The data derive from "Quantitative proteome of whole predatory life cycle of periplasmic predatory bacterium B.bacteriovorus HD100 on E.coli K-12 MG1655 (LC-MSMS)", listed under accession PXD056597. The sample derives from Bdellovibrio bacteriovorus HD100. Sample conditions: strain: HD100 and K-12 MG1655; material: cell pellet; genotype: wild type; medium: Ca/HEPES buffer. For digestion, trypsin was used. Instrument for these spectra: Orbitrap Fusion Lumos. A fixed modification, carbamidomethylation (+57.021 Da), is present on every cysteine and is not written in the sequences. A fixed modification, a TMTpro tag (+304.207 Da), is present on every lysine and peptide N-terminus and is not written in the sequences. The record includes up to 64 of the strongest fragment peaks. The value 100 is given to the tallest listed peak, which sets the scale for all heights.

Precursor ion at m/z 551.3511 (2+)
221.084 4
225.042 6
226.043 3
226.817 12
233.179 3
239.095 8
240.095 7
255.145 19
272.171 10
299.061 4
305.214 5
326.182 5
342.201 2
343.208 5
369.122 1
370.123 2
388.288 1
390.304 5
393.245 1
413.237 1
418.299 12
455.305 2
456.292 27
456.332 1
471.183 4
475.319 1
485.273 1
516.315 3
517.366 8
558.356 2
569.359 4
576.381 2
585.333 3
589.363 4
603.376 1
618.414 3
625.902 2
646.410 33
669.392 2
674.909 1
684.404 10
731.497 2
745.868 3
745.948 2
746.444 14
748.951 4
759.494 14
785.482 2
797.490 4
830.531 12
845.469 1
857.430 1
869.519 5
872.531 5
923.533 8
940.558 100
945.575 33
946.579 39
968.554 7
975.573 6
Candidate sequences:
- IVEIAPR, near certain
Chemical formula: C44[13C]7H89N11[15N]2O13 | Calculated monoisotopic mass: 1100.6878 Da | Backbone bonds with an ion: 5 of 6 | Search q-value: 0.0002 | Source protein: Oligopeptide ABC transporter, ATP-binding protein (appF, Q6ML32) | Taxon: Bdellovibrio bacteriovorus | Precursor neutral mass: 1100.688 Da | Order not shown by the fragments: P6-R7
Identified fragments: 646.410 is b3; 456.292 is y4; 255.145 is y2-NH3; 759.494 is b4; 418.299 is b1; 830.531 is b5; 272.171 is y2; 684.404 is y6; 517.366 is b2; 343.208 is y3; 390.304 is a1; 326.182 is y3-NH3; 305.214 is intact tag; 585.333 is y5; 618.414 is a3; 731.497 is a4; 342.201 is int(VEI); 413.237 is int(VEIA)